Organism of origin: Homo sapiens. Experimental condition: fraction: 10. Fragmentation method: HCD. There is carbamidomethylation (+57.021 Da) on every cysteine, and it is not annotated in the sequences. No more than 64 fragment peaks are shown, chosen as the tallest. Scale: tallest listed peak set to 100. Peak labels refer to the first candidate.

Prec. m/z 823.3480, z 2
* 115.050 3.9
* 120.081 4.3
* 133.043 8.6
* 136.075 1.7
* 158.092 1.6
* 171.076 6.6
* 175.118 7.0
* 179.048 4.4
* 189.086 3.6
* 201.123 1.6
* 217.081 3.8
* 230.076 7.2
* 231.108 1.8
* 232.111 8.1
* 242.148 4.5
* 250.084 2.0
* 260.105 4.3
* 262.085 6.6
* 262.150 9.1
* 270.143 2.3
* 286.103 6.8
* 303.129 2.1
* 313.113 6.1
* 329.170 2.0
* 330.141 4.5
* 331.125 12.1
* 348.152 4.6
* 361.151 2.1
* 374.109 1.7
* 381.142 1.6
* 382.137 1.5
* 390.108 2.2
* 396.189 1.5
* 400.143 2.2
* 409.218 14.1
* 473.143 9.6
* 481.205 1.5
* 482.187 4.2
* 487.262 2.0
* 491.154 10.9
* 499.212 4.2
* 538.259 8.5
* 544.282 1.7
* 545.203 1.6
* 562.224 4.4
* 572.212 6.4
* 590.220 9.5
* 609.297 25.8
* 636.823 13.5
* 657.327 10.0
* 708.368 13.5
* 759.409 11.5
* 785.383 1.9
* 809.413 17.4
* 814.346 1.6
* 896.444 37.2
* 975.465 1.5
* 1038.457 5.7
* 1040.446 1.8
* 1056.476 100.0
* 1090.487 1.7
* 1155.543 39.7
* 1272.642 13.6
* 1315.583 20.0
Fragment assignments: 175.118 (y1), 262.150 (y2), 409.218 (y3), 538.259 (y4), 609.297 (y5), 708.368 (y6), 809.413 (y7), 896.444 (y8), 1056.476 (y9), 1155.543 (y10), 1315.583 (y11), 115.050 (b2), 230.076 (b3), 331.125 (b4), 491.154 (b5), 590.220 (b6), 158.092 (y1-NH3), 1038.457 (y9-H2O), 313.113 (b4-H2O), 473.143 (b5-H2O), 572.212 (b6-H2O), 303.129 (a4), 562.224 (a6), 814.346 (prec-H2O²⁺), 171.076 (internal ST-H2O), 189.086 (internal ST), 201.123 (internal TV), 217.081 (internal DT), 232.111 (internal CV-CO), 260.105 (internal CV), 262.085 (internal TC), 348.152 (internal AEF), 361.151 (internal TCV), 120.081 (F immonium), 133.043 (C(cam) immonium)
ID: GGDTCVCSTVAEFSR
Posterior probability: 0.99
Molecular formula: C65H104N20O26S2
Mass error: -3.5 ppm
Protein: Mucin-2 (MUC2, Q02817)
Taxon: Homo sapiens
Order taken from the database: none